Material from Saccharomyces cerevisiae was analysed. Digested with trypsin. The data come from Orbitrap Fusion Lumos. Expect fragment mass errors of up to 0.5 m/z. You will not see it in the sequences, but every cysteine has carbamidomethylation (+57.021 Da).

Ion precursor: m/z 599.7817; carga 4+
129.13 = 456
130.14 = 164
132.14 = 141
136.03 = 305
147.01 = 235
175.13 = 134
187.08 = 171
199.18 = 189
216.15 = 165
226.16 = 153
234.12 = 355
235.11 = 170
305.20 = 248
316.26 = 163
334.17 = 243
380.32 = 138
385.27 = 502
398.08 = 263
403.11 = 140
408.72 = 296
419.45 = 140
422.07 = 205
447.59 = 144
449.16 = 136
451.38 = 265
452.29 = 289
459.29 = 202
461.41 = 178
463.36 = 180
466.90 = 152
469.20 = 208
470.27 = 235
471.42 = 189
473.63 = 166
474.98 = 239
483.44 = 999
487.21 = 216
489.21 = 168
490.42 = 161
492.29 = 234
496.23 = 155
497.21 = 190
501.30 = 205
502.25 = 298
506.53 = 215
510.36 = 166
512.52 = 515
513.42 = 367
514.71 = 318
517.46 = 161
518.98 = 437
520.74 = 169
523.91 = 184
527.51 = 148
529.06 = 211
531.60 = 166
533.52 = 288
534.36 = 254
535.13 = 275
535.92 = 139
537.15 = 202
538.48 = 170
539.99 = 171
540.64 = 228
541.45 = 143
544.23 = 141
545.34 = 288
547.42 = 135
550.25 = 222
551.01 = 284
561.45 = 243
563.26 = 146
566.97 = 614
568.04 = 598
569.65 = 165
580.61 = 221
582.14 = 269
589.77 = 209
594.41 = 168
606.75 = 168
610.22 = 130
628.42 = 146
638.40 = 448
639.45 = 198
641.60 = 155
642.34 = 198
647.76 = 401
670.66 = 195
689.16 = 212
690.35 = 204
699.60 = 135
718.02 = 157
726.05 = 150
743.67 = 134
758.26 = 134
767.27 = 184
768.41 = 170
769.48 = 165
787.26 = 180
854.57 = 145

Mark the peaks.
[(234.12, "y2 +SK"), (305.20, "y3 +A"), (452.29, "y4 +F"), (638.40, "y6 +AD"), (767.27, "y7 +E"), (594.41, "b5"), (129.13, "y1-H2O"), (216.15, "y2-H2O"), (550.25, "y5-NH3"), (136.03, "immonium Y"), (639.45, "y6 13C")]

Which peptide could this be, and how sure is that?
NQTIHVYKPDGCESEADFASK
Confidence: 0.99

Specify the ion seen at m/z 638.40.
The ion y6 accounts for m/z 638.40: the last 6 residues (ADFASK), charge 1+.

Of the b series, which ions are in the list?
b5.

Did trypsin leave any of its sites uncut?
It has none.